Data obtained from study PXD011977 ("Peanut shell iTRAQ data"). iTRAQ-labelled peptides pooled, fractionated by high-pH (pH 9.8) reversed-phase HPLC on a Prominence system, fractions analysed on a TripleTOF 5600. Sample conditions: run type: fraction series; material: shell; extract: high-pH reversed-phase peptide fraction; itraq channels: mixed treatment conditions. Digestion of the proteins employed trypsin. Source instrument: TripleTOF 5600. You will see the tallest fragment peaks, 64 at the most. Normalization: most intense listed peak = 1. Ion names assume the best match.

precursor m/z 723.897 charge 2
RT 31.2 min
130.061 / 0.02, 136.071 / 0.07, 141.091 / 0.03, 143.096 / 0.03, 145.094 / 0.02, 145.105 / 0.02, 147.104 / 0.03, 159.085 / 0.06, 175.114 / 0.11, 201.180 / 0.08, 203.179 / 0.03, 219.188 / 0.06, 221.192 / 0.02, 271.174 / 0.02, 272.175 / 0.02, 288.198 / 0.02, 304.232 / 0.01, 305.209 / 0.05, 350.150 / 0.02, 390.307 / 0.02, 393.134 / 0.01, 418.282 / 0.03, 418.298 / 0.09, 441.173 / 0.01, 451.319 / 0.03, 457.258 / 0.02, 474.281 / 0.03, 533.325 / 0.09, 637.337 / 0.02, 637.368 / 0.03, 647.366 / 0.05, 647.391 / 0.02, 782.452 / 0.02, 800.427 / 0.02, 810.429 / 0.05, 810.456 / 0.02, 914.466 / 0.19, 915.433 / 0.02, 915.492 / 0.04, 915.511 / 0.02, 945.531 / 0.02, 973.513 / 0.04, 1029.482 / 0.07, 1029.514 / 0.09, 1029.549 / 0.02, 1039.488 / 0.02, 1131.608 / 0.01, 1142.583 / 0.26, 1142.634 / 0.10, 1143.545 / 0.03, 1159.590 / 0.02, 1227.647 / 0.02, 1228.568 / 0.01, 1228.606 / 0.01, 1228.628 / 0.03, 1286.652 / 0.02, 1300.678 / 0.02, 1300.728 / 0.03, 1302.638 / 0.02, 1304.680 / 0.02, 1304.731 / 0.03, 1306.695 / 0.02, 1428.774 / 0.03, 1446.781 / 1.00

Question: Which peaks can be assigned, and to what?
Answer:
| m/z | ion |
|---|---|
| 288.198 | y2 |
| 474.281 | y3 |
| 637.337 | y4 |
| 914.466 | y6 |
| 1029.482 | y7 |
| 418.298 | b1 |
| 533.325 | b2 |
| 647.366 | b3 |
| 810.429 | b4 |
| 973.513 | b5 |
| 1159.590 | b6 |
| 271.174 | y2-NH3 |
| 457.258 | y3-NH3 |
| 390.307 | a1 |

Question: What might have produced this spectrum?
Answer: (itraq8)-IDNYYWLR 0.99

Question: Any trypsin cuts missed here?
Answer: No site was missed.

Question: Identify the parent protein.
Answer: Prolyl endopeptidase (Ahy_B09g099617, A0A444XV98), residues 90 to 97; number of other genes with the same peptide: 2.

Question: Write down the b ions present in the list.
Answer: b1, b2, b3, b4, b5 and b6.

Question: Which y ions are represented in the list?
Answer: y2, y3, y4, y6 and y7.